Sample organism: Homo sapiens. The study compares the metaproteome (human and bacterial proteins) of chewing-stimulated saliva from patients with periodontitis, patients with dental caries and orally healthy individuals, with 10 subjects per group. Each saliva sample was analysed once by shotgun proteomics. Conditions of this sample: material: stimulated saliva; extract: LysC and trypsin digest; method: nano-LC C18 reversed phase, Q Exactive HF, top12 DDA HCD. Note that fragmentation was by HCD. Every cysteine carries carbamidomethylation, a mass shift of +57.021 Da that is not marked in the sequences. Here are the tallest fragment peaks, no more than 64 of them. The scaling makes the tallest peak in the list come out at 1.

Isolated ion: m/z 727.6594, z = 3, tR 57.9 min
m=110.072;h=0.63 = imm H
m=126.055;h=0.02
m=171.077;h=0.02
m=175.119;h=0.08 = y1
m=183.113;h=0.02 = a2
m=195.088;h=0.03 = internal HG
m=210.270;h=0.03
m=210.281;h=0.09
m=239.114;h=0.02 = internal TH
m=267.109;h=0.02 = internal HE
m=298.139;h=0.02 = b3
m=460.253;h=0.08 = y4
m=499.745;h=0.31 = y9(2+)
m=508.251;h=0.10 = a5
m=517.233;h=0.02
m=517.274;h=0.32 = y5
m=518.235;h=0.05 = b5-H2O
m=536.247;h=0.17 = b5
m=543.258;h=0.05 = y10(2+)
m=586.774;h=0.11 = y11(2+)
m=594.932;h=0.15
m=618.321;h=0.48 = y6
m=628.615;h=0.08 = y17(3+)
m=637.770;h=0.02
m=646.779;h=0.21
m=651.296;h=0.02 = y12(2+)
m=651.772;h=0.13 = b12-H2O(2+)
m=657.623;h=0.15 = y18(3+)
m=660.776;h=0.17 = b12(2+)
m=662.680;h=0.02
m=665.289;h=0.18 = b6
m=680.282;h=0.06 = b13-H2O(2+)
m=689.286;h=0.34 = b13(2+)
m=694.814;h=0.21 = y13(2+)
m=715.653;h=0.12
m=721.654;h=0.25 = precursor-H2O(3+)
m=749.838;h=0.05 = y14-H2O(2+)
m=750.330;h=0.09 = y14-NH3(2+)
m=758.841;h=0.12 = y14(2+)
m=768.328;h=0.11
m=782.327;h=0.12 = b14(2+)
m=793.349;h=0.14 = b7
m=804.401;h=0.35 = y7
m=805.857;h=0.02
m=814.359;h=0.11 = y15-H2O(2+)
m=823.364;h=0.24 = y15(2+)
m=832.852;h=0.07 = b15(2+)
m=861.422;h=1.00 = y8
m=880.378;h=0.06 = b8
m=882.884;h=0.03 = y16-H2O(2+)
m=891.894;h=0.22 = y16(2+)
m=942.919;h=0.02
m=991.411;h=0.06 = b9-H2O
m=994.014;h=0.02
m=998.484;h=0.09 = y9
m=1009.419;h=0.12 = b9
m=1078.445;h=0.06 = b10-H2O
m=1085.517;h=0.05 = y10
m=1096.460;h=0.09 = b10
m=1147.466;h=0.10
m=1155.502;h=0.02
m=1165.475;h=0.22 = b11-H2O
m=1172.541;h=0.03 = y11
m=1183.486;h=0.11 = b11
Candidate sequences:
1) [Gln->pyro-Glu]-QVSTHEQSESSHGWTGPSTR: 99%
Calculated monoisotopic mass: 2179.9519 Da
Error: +2.1 ppm
From protein: Filaggrin (FLG, P20930)
Taxon: Homo sapiens
Residues whose order the peaks leave open: Q1-V2, P17-T19